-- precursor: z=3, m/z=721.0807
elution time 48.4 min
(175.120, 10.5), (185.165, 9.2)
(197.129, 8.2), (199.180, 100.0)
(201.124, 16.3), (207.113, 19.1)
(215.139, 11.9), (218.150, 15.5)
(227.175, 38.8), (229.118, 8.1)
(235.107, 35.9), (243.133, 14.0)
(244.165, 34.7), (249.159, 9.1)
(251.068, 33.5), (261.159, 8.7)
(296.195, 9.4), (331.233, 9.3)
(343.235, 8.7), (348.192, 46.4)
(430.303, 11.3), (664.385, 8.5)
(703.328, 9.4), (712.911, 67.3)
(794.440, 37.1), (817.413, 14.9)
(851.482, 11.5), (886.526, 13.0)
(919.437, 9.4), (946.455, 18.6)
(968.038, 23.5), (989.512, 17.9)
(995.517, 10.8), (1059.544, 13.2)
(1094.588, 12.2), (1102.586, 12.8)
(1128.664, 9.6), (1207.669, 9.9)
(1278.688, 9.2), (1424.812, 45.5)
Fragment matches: 199.18 -> a_2+, 201.12 -> y_2-NH3+, 207.11 -> int SF-CO, 218.15 -> y_2+, 227.18 -> b_2+, 229.12 -> int DL, 235.11 -> int SF, 261.16 -> int FL, 296.20 -> b_3-H2O+, 331.23 -> y_3+, 348.19 -> int ISF, 430.30 -> y_4+, 664.39 -> y_12++, 712.91 -> y_13++, 794.44 -> y_14++, 886.53 -> y_8+, 968.04 -> y_17++, 1128.66 -> y_10+, 1424.81 -> y_13+
Potential peptides: {"LISFLYPAQNKDLLDVLAK": "almost certain"}
PTMs: none; Elemental formula: C102H165N23O28; Calculated mass: 2160.2194 Da; Error: +0.4 ppm; Cleavages seen: 9 of 18; Measured neutral mass: 2160.220 Da

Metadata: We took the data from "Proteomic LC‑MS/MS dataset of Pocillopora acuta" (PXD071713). The sample analysed here came from Pocillopora acuta. Pools of 10 larvae extracted with TFA and neutralised with Tris, reduced (TCEP), alkylated (chloroacetamide), trypsin-digested and C18-desalted. NanoLC on CSH C18 with a 45 min gradient, Q Exactive HF, positive ESI, Top20 DDA. The sample: material: whole larvae (pool of 10); time: planula larva. The proteins underwent trypsin digestion. Measured on Q Exactive HF (HCD).